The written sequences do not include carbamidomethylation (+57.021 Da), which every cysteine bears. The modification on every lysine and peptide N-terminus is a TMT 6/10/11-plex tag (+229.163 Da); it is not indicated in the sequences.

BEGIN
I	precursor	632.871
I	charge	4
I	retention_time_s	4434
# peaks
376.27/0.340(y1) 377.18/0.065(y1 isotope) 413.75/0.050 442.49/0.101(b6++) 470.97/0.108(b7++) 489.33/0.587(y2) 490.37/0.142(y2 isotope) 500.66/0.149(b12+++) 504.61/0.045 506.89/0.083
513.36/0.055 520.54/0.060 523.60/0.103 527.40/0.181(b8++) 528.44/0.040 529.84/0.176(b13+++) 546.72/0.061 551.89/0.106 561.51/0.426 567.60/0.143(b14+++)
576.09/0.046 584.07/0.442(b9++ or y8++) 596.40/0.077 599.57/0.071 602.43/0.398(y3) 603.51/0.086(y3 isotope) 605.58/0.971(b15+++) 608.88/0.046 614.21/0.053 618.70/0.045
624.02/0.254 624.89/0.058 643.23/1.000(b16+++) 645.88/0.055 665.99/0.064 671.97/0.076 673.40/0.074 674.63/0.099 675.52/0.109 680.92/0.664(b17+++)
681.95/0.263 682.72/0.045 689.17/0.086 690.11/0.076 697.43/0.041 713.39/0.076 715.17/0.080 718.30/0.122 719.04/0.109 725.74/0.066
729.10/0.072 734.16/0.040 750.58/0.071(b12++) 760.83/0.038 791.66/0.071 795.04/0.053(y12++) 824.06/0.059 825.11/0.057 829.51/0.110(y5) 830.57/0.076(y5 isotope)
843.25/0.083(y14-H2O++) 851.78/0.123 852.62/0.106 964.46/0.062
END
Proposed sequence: DSEQHGGLIPVHSLNLLLK 0.99
Modified residues: only the fixed ones
Calculated mass: 2527.4528 Da
Share of listed intensity explained: 61%
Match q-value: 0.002
Protein match: Intermembrane lipid transfer protein VPS13A (Vps13a, Q5H8C4)
Location: 2783-2801
Observed mass: 2527.455 Da
Stretches of unproven order: D1-G6, I9-H12

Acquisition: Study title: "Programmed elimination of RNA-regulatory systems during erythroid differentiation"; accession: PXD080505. Species listed for the study: Homo sapiens and Mus musculus. Sample conditions: material: sorted blood reticulocytes; method: TMT multiplexed, SPS-MS3 with FAIMS; fraction: BPRP fraction 02. Peptides were produced with trypsin as the protease. Tandem mass spectra were obtained by CID. Fragment tolerance: 0.5 m/z.